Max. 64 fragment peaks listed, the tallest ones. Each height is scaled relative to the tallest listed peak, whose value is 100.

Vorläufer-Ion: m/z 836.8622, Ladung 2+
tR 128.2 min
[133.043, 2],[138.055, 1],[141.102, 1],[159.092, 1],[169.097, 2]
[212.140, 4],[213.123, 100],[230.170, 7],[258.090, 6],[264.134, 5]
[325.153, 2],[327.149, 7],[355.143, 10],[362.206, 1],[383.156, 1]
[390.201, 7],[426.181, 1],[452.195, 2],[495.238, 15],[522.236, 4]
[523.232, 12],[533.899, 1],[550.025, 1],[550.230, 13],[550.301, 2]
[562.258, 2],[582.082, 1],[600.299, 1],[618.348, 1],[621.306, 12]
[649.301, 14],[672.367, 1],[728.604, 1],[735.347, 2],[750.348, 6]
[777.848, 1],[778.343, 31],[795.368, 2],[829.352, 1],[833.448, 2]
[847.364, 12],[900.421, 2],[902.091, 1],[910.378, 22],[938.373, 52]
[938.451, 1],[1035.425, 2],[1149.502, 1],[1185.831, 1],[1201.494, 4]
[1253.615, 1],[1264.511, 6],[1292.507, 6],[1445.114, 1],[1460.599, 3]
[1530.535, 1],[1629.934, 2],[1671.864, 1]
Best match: [TMT6plex]-C[Carbamidomethyl]C[Carbamidomethyl]VEC[Carbamidomethyl]PPC[Carbamidomethyl]PAPP [near certain, 99%]
PTMs: a TMT 6/10/11-plex tag on the N-terminus, carbamidomethylation on C1, carbamidomethylation on C2, carbamidomethylation on C5 and carbamidomethylation on C8; Molecular formula: C66[13C]4H110N17[15N]O21S4; Precursor mass error: +1.1 ppm; Intensity explained: 80%; Cleavages seen: 8 of 11; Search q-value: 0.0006; Species: Homo sapiens
Fragment matches: 133.043 = Imm-C(cam); 141.102 = internal PA-28; 169.097 = internal PA; 213.123 = y2; 230.170 = cleaved tag; 258.090 = internal C[Carbamidomethyl]P; 355.143 = internal C[Carbamidomethyl]PP; 362.206 = a1; 390.201 = b1; 426.181 = internal PC[Carbamidomethyl]PA; 452.195 = internal PPC[Carbamidomethyl]P; 522.236 = a2; 523.232 = internal PPC[Carbamidomethyl]PA; 550.230 = b2; 621.306 = a3; 649.301 = b3; 735.347 = y7; 750.348 = a4; 778.343 = b4; 910.378 = a5; 938.373 = b5; 1035.425 = b6; 1264.511 = a8; 1292.507 = b8; 1460.599 = b10

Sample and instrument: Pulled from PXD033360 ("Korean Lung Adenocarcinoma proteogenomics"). The sample was sourced from Homo sapiens. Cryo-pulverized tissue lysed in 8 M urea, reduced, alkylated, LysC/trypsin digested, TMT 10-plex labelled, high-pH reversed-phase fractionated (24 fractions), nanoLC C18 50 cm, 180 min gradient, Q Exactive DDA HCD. Proteolysis was carried out with trypsin. These are HCD spectra acquired on Q Exactive.